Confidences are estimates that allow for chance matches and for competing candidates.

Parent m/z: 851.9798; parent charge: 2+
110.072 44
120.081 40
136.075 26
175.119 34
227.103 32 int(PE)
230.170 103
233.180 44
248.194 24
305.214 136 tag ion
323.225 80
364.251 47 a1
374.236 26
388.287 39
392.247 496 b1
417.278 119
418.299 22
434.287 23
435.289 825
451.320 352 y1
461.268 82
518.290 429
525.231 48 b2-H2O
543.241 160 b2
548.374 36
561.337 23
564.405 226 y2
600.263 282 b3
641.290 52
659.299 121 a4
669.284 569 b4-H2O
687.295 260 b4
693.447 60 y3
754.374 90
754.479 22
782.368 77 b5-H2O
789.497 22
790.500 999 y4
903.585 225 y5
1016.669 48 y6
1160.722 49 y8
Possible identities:
1. (+304.21)-SC(+47.98)GSLLPELK(+304.21)	strong, 90%
Mods: a TMTpro tag on the N-terminus, trioxidation on C2 and a TMTpro tag on K10
Chemical formula: C61[13C]14H129N13[15N]4O24S
Calculated monoisotopic mass: 1701.9468 Da
Explained intensity: 65%
Cleavages seen: 9 of 9
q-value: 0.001
Protein's organism: Homo sapiens
Measured neutral mass: 1701.945 Da
Order not shown by the fragments: none

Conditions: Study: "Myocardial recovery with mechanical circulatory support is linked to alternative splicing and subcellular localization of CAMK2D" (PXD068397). Source species: Homo sapiens. Digestion was done with trypsin. Instrument = Q Exactive HF-X. Where isotope peaks gave a fragment's charge, it was converted to its singly charged m/z.